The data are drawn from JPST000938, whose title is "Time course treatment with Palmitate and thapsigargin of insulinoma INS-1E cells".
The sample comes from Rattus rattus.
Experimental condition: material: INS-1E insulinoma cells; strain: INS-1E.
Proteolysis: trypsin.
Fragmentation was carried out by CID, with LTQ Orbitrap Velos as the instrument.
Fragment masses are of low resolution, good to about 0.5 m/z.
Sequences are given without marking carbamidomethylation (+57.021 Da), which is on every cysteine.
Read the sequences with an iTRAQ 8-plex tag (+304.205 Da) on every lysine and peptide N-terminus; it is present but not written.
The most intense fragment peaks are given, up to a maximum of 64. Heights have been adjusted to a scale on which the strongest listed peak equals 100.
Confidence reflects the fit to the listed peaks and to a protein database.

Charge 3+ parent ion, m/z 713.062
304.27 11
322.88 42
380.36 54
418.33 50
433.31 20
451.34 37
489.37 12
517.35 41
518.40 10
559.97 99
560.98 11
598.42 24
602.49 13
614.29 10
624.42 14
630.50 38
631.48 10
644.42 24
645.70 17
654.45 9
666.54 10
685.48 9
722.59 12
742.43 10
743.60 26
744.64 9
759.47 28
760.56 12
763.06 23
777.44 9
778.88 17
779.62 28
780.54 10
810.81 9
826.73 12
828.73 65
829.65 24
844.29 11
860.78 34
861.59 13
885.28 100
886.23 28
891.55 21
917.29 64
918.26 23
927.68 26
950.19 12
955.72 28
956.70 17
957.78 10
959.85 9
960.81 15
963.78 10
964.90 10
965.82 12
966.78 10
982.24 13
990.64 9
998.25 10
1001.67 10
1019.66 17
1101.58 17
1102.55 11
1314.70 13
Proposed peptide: LVILM(ox)EPFDDALRER
ID confidence: 0.90
Runners-up: nothing close
Formula: C88[13C]7H157N24[15N]O28S
Intensity explained: 48%
Bonds covered: 10 of 14
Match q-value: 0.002
Measured neutral mass: 2136.164 Da
Assignments:
304.27 11 y2
322.88 42 y5(2+)
380.36 54 y6(2+)
418.33 50 b1
433.31 20 unknown
451.34 37 unknown
489.37 12 a2
517.35 41 b2
518.40 10 b2 iso1
559.97 99 y9(2+)
560.98 11 unknown
598.42 24 unknown
602.49 13 a3
614.29 10 unknown
624.42 14 y10(2+)
630.50 38 b3
631.48 10 b3 iso1
644.42 24 y5
645.70 17 unknown
654.45 9 unknown
666.54 10 unknown
685.48 9 unknown
722.59 12 unknown
742.43 10 y6-NH3
743.60 26 b4
744.64 9 b4 iso1
759.47 28 y6
760.56 12 y6 iso1
763.06 23 unknown
777.44 9 unknown
778.88 17 unknown
779.62 28 unknown
780.54 10 unknown
810.81 9 y13(2+)
826.73 12 unknown
828.73 65 unknown
829.65 24 unknown
844.29 11 unknown
860.78 34 y14(2+)
861.59 13 unknown
885.28 100 unknown
886.23 28 unknown
891.55 21 unknown
917.29 64 b13(2+)
918.26 23 unknown
927.68 26 unknown
950.19 12 unknown
955.72 28 unknown
956.70 17 unknown
957.78 10 unknown
959.85 9 unknown
960.81 15 unknown
963.78 10 unknown
964.90 10 unknown
965.82 12 unknown
966.78 10 unknown
982.24 13 b14(2+)
990.64 9 unknown
998.25 10 unknown
1001.67 10 b6-H2O
1019.66 17 b6
1101.58 17 y9-NH3
1102.55 11 y9-NH3 iso1
1314.70 13 unknown